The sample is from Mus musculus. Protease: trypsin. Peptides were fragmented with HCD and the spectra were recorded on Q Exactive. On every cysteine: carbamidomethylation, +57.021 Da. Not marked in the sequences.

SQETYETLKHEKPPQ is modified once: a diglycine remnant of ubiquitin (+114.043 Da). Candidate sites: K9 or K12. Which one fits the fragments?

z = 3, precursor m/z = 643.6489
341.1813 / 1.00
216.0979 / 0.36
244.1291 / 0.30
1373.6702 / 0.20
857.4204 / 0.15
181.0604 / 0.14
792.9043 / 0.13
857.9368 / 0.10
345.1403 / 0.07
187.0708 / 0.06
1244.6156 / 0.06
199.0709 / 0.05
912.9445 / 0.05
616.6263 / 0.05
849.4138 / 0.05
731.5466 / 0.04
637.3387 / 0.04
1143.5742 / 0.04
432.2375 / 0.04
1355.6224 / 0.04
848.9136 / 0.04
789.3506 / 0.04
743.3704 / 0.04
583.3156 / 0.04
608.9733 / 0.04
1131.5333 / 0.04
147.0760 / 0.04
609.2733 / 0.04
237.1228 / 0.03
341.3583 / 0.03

It is K12, and not K9, that fits y4 at 583.3156 and y6 at 849.4138. The modification is placed on K12, which gives SQETYETLKHEK(gg)PPQ.

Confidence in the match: 99%
Matched peaks:
y1	147.0760
b2-NH3	199.0709
b2	216.0979
y2	244.1291
y3	341.1813
b3	345.1403
y4	583.3156
internal-KHEK(gg)	637.3387
y12++	792.9043
y13-NH3++	848.9136
y6	849.4138
y13++	857.4204
y14-NH3++	912.9445